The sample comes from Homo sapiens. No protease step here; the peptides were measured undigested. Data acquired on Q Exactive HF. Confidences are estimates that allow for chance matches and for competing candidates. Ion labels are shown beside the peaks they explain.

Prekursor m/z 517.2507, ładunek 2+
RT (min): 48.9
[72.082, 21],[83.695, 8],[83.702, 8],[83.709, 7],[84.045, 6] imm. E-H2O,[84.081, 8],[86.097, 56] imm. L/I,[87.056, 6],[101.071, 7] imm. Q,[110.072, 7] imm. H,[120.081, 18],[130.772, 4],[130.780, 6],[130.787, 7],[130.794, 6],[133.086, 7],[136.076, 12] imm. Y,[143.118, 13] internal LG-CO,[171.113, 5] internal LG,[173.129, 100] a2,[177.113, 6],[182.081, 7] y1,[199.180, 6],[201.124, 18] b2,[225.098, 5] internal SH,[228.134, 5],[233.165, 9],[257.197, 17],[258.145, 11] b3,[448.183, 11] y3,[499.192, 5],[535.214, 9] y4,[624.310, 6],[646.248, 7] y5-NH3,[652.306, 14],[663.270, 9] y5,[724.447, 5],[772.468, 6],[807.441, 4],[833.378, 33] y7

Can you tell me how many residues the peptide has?
Residues: 9.

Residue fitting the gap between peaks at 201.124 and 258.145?
The separation is 57.021, consistent with glycine (G) at residue mass 57.021.

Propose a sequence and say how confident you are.
#1 SLGLQSHEY [0.99]

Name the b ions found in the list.
b2 and b3.

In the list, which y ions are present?
y1, y3, y4, y5 and y7.

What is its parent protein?
Plexin-D1 (PLXND1, Q9Y4D7), residues 1205 to 1213.